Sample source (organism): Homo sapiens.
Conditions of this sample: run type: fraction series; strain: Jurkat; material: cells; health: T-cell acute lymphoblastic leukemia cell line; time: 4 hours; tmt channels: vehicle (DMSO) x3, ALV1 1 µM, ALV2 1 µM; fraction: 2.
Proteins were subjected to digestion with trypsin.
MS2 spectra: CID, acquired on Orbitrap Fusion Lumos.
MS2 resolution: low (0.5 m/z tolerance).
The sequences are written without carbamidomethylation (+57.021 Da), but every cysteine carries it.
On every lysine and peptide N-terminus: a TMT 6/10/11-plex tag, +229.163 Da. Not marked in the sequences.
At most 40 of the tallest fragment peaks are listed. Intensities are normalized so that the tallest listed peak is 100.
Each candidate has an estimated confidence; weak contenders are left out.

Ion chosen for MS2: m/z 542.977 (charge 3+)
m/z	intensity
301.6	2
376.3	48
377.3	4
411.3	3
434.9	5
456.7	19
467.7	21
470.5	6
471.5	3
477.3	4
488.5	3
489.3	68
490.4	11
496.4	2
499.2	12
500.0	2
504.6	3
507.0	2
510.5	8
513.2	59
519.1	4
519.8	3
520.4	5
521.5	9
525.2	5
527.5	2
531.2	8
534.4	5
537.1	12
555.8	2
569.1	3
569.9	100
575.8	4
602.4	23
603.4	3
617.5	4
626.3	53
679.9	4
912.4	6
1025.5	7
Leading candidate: EEDFQFILK
Match confidence: 75%
Precursor neutral mass: 1625.909 Da
Identified fragments: 569.9 is b7²⁺, 489.3 is y2, 513.2 is b6²⁺ or y6²⁺, 626.3 is b8²⁺, 376.3 is y1, 602.4 is y3, 537.1 is precursor-H2O³⁺, 490.4 is y2 13C, 1025.5 is b6, 377.3 is y1 13C